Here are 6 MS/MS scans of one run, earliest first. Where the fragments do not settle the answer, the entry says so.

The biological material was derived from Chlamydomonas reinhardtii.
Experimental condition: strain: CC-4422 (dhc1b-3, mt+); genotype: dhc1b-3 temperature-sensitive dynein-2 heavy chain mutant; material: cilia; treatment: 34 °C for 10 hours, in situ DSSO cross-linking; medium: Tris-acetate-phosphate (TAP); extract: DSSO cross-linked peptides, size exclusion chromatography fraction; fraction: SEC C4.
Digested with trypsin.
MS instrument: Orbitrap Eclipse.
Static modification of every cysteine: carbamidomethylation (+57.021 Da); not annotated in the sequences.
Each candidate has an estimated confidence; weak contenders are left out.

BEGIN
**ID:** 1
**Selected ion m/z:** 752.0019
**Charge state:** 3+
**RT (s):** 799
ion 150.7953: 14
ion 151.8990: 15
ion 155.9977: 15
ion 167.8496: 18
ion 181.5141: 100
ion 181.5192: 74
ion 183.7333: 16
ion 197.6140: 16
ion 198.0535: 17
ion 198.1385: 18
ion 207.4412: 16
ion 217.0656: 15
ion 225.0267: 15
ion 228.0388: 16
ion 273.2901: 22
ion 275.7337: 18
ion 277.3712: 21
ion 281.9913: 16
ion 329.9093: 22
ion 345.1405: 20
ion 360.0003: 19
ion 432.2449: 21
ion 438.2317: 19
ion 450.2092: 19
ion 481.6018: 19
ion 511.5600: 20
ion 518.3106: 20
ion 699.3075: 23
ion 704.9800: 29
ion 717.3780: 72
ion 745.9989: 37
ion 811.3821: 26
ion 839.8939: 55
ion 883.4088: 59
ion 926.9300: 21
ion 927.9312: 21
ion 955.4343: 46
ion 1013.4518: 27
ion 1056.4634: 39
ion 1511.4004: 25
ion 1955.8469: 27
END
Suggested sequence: AASDGSSGGGPDHANQQPTSPTSK
Reliability: 90%
Calculated monoisotopic mass: 2252.9894 Da; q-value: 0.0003; Taxon: Chlamydomonas reinhardtii
Fragment ions: {"345.14": "b4", "432.24": "y4", "717.38": "y7", "746.00": "precursor-18^3+", "811.38": "y16^2+", "839.89": "y17^2+", "883.41": "y18^2+", "926.93": "y19^2+", "955.43": "y20^2+", "1056.46": "y22^2+"}

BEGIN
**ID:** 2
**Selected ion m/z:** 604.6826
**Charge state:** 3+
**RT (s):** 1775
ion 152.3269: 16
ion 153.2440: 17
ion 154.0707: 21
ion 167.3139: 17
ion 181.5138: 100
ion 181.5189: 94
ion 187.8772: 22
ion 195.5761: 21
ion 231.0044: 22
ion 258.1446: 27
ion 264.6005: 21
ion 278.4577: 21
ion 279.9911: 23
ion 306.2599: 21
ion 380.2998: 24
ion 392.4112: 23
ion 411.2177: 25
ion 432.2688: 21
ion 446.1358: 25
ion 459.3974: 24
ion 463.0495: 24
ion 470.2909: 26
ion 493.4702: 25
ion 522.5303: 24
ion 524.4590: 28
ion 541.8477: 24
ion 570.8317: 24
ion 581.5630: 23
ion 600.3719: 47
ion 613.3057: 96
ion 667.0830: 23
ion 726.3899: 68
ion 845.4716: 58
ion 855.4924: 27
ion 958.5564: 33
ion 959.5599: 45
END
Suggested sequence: GVANRDIKLENTLLQK
Reliability: 90%
Calculated monoisotopic mass: 1811.0265 Da; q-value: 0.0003; Taxon: Chlamydomonas reinhardtii
Fragment ions: {"258.14": "y2-17", "600.37": "y10^2+", "613.31": "b6", "726.39": "b7", "845.47": "y7", "958.56": "y8"}

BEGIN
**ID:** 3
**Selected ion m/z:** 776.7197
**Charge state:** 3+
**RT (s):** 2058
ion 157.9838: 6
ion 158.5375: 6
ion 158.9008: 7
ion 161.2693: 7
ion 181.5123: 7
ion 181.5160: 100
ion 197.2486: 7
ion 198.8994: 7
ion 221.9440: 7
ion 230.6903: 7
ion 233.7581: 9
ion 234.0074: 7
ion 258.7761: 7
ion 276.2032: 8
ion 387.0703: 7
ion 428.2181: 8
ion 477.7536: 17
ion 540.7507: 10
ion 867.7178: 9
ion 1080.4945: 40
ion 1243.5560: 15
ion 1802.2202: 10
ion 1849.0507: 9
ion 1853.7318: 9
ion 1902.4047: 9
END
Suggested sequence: QRAETLSSVLYPDDRTYEGK
Reliability: 60%
Fragment ions: {"428.22": "b8-18^2+", "477.75": "b9-18^2+", "540.75": "y9^2+", "1080.49": "y9", "1243.56": "y10"}

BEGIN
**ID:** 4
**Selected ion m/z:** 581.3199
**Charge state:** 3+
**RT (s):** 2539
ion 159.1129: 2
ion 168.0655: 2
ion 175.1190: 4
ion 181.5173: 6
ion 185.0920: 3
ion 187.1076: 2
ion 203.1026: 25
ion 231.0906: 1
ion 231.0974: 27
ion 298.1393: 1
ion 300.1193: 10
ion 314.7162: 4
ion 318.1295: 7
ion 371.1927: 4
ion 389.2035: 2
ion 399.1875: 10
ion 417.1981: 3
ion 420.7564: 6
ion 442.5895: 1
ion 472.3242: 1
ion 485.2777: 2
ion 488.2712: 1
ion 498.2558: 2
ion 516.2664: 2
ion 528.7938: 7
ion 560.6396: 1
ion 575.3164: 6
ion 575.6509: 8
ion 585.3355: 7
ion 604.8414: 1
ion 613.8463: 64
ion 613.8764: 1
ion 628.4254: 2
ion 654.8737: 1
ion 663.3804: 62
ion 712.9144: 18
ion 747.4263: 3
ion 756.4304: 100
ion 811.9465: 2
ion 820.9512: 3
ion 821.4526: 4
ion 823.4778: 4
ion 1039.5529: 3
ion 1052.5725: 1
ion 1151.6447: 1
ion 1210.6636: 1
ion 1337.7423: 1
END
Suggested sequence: TESVVGLSEPDRALLR
Reliability: 99%
Calculated monoisotopic mass: 1740.9370 Da; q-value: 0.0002; Taxon: Chlamydomonas reinhardtii
Fragment ions: {"159.11": "SV-28 internal", "175.12": "y1", "187.11": "SV internal", "203.10": "a2", "231.10": "b2", "300.12": "b3-18", "314.72": "y5^2+", "318.13": "b3", "389.20": "a4", "399.19": "b4-18", "417.20": "b4", "420.76": "y7^2+", "472.32": "y4", "485.28": "y8^2+", "488.27": "a5", "498.26": "b5-18", "516.27": "b5", "528.79": "y9^2+", "575.32": "precursor-18^3+", "575.65": "precursor-18^3+ isotope", "585.34": "y10^2+", "604.84": "y11-18^2+", "613.85": "y11^2+", "628.43": "y5", "654.87": "y12-17^2+", "663.38": "y12^2+", "712.91": "y13^2+", "747.43": "y14-18^2+", "756.43": "y14^2+", "811.95": "y15-18^2+", "820.95": "y15^2+", "821.45": "y15^2+ isotope", "823.48": "y7-17", "1039.55": "y9-17", "1151.64": "y10-18"}

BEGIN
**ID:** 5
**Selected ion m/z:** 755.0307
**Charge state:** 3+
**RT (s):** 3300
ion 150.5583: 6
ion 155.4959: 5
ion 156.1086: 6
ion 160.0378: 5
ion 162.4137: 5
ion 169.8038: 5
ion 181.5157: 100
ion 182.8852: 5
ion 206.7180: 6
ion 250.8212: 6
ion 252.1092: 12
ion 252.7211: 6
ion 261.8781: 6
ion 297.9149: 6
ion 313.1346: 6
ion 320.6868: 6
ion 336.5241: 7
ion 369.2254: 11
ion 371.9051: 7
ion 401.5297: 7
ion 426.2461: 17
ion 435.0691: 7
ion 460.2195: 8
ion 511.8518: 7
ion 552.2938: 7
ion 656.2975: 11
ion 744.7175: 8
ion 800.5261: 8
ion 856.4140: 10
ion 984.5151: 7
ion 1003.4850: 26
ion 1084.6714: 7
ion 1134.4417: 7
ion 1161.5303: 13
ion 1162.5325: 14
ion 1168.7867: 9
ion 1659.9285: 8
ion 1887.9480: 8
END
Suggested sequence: NHVITFYNDGVFTVDDGPPR
Reliability: 90%
Calculated monoisotopic mass: 2262.0705 Da; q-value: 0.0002; Taxon: Chlamydomonas reinhardtii
Fragment ions: {"252.11": "b2", "369.23": "y3", "426.25": "y4", "656.30": "y6", "856.41": "y8", "1003.49": "y9", "1161.53": "b10", "1162.53": "b10 isotope"}

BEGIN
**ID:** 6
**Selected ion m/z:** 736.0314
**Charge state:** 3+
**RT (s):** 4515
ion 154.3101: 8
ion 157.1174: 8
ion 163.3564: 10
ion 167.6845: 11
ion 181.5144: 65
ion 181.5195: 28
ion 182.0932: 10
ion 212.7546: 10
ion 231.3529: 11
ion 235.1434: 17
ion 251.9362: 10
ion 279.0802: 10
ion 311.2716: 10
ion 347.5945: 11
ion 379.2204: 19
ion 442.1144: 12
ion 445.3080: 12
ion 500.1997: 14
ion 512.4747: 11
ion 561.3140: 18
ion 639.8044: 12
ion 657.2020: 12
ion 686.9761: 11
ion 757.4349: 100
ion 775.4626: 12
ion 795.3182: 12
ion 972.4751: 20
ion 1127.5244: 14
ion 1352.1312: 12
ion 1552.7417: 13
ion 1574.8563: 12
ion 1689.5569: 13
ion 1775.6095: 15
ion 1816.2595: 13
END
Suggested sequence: YVPATDDPESFQVPVWSLR
Reliability: 60%
Fragment ions: {"235.14": "a2", "379.22": "y6^2+", "500.20": "PATDD internal", "561.31": "y4", "757.43": "y6", "972.48": "y17^2+"}